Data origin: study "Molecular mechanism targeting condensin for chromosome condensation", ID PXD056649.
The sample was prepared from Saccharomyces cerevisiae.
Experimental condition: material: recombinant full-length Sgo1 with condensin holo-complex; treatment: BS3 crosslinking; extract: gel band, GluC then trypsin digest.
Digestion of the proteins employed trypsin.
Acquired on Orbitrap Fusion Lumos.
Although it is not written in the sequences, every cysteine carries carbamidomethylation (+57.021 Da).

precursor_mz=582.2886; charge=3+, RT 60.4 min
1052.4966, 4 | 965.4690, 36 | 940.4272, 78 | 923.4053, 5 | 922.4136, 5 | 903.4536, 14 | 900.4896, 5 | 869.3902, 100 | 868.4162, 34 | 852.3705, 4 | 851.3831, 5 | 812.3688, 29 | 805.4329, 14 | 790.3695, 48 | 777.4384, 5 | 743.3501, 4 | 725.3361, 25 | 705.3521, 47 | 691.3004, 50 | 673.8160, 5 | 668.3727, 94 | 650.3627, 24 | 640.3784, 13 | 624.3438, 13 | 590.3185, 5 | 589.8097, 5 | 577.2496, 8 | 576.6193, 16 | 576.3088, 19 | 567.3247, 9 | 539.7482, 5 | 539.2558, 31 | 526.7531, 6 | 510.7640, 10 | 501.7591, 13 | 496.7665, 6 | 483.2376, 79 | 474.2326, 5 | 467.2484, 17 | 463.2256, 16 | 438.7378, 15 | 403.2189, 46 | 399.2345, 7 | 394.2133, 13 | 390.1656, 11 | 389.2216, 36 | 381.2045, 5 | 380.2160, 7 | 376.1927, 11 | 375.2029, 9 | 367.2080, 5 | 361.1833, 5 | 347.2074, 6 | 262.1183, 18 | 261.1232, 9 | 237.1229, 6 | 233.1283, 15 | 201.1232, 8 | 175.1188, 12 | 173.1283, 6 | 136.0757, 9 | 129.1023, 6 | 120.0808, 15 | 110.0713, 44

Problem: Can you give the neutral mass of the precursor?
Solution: 1743.844 Da, the result of (m/z minus 1.00728) times 3.

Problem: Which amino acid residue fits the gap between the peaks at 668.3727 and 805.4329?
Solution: The two peaks differ by 137.0602; this matches histidine (H), residue mass 137.0589.

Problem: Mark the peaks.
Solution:
175.12	y1
376.19	y3
539.26	y4
725.34	y5
812.37	y6
869.39	y7
940.43	y8
673.82	y12^2
399.23	b3
567.32	b5
668.37	b6
805.43	b7
403.22	b7^2
438.74	b8^2
467.25	b9^2
510.76	b10^2
851.38	y7-H2O
852.37	y7-NH3
922.41	y8-H2O
923.41	y8-NH3
743.35	y13-NH3^2
650.36	b6-H2O
394.21	b7-H2O^2
501.76	b10-H2O^2
640.38	a6
777.44	a7
110.07	Imm-H
136.08	Imm-Y

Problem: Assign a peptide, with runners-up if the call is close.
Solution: (ac)-SIRPATHAGSWYSNR (99%)

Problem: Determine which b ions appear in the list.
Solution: b3, b5, b6, b7, b8, b9 and b10.

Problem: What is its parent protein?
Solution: MEMO1 family protein MHO1 (MHO1, P47085), residues 2 to 16.

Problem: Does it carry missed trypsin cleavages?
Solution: Missed sites: 0.

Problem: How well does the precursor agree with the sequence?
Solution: The calculated value is m/z 582.2886, and the resulting error is -0.1 ppm.